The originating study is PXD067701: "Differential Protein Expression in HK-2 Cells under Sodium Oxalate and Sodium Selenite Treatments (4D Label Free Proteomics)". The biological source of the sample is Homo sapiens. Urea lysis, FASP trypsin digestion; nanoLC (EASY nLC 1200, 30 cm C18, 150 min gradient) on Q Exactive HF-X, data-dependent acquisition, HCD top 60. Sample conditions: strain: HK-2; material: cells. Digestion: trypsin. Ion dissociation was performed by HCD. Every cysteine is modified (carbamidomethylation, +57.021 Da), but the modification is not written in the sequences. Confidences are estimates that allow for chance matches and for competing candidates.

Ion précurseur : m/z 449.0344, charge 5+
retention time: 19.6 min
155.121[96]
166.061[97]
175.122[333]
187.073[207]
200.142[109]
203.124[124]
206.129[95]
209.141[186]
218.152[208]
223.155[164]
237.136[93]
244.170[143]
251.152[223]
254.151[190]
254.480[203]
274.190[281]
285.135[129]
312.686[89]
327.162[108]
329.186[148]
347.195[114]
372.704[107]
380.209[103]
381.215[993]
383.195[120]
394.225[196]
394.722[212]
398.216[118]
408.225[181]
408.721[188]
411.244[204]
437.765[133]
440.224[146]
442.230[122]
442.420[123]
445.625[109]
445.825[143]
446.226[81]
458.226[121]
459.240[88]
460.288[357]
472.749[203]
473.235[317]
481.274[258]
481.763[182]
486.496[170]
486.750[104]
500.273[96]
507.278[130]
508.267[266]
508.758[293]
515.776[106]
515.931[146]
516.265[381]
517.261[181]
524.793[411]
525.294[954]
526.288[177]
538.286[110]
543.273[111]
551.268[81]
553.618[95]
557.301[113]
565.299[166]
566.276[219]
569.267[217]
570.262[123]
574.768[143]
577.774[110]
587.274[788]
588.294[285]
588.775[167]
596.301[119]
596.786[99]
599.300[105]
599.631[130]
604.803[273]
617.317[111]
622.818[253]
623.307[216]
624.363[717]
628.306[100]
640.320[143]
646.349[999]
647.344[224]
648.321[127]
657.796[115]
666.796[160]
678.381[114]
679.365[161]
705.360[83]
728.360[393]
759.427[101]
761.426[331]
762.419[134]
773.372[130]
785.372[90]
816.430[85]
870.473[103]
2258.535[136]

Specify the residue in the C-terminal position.
Arginine, i.e. R.

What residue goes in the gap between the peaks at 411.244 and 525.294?
Taking the difference yields 114.050, in agreement with asparagine (N), residue mass 114.043.

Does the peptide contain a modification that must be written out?
Nope.

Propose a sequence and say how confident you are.
QGIFHIHEACSSIHVNHVR (confidence 99%)

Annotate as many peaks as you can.
175.122 -> y1 | 206.129 -> y3++ | 209.141 -> internal HV-CO | 223.155 -> internal HI-CO | 237.136 -> internal HV | 251.152 -> internal HI | 254.480 -> y6+++ | 274.190 -> y2 | 285.135 -> internal FH | 312.686 -> y5++ | 372.704 -> y6-NH3++ | 381.215 -> y6++ | 394.225 -> y3-NH3 | 408.225 -> b7-H2O++ | 408.721 -> b7-NH3++ | 411.244 -> y3 | 437.765 -> y7++ | 445.625 -> precursor-NH3^5 | 445.825 -> precursor-NH3^5 13C | 472.749 -> b8-H2O++ | 473.235 -> b8-NH3++ | 481.274 -> y8++ | 508.267 -> y4-NH3 | 508.758 -> b9-NH3++ | 515.776 -> y9-H2O++ | 515.931 -> y13+++ | 516.265 -> y9-NH3++ | 517.261 -> b9++ | 524.793 -> y9++ | 525.294 -> y4 | 553.618 -> y14+++ | 565.299 -> b5-H2O | 566.276 -> b5-NH3 | 588.775 -> b10-NH3++ | 596.301 -> y10-NH3++ | 599.300 -> y15+++ | 599.631 -> y15+++ 13C | 604.803 -> y10++ | 624.363 -> y5 | 640.320 -> y11++ | 648.321 -> y16+++ | 678.381 -> b6-H2O | 679.365 -> b6-NH3 | 761.426 -> y6 | 773.372 -> y13++ | 816.430 -> b7-NH3